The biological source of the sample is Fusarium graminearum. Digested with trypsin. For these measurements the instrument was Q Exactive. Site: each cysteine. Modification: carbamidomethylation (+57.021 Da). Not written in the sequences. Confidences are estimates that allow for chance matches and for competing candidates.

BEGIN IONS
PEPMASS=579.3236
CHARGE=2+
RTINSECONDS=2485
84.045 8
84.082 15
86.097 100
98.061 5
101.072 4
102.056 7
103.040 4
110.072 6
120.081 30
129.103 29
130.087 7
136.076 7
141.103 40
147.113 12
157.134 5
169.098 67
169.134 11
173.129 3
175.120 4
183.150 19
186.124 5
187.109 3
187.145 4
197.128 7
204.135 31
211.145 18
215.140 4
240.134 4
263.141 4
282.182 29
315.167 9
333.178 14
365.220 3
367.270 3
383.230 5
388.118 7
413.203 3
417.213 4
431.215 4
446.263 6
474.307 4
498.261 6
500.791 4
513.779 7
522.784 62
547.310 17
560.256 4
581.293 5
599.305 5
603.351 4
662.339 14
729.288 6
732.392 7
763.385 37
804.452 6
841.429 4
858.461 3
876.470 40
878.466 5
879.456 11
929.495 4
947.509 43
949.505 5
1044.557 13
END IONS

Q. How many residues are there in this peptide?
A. 11 residues in total.

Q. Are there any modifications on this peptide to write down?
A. The answer is no.

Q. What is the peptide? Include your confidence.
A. IPALTDTLEGK
Assignment confidence: firm
Runners-up: none

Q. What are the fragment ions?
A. 86.10: Imm-L/I, 169.10: PA internal, 522.78: y10^2, 947.51: y9, 141.10: PA-CO internal, 876.47: y8, 763.39: y7, 204.14: y2, 129.10: y1-H2O, 282.18: b3, 183.15: a2, 211.15: b2, 547.31: y5, 84.08: Imm-K-NH3, 662.34: y6, 333.18: y3, 1044.56: y10, 147.11: y1, 315.17: y3-H2O, 84.05: Imm-E-H2O, 130.09: y1-NH3, 513.78: y10-H2O^2, 197.13: LT-H2O internal, 102.06: Imm-E, 446.26: y4, 498.26: PALTD internal, 186.12: y2-H2O, 599.31: PALTDT internal, 383.23: PALT internal, 215.14: LT internal, 431.22: LTDT internal, 929.50: y9-H2O, 187.15: LT-CO internal, 858.46: y8-H2O, 187.11: y2-NH3

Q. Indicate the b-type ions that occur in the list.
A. b2 and b3.

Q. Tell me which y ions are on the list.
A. y1, y2, y3, y4, y5, y6, y7, y8, y9 and y10.